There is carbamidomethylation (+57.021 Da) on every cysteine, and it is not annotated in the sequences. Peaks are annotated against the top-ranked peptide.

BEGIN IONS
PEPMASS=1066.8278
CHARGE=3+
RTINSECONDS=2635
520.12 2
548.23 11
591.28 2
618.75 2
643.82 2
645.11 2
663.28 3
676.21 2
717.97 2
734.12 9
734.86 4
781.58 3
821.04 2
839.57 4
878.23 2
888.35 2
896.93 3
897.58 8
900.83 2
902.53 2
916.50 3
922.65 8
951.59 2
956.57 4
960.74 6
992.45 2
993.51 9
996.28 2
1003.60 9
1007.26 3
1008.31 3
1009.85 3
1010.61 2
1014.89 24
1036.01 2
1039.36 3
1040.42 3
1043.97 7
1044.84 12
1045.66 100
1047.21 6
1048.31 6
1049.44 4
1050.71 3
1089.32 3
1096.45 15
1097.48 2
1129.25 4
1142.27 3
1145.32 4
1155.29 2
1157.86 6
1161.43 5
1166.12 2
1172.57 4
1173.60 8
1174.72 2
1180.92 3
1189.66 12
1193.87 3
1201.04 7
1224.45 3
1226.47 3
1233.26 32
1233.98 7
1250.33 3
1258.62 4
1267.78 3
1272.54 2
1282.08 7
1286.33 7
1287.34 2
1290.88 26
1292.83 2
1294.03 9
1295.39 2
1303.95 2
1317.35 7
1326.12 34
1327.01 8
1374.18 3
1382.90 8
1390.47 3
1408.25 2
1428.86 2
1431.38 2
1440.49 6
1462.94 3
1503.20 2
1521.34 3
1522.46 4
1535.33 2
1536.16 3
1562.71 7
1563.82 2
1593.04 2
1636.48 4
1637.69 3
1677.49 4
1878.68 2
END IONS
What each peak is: [(663.28, "y5"), (1173.60, "y9"), (1562.71, "y12"), (1003.60, "y16++"), (1096.45, "y18++"), (1189.66, "y20++"), (1290.88, "y22++"), (1014.89, "y26+++"), (878.23, "b9"), (1007.26, "b10"), (548.23, "y4 or b5"), (734.12, "b7 or y6"), (1233.26, "y21++ or b22++"), (1326.12, "y23++ or b24++"), (1174.72, "y9 iso1"), (1563.82, "y12 iso1")]
First choice: GVYDLADSGEGEKTVDEM[Oxidation]IEFYADLCKK
Match probability: 0.99
Modifications: oxidation on M18
Chemical formula: C138H212N32O51S2
Backbone bonds with an ion: 9 of 27
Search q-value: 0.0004
From protein: Enolase (eno, A0A2T5IN80)
Order taken from the database: G1-V2, Y3-A6, D7-S8, G11-E12, K13-D16, E17-I19, E20-A23, D24-K28

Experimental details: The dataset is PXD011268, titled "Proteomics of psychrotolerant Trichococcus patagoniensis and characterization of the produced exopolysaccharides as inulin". Sample: Trichococcus patagoniensis. Digestion of the proteins employed trypsin. Data were collected with CID fragmentation on LTQ Orbitrap. Expect fragment mass errors of up to 0.5 m/z.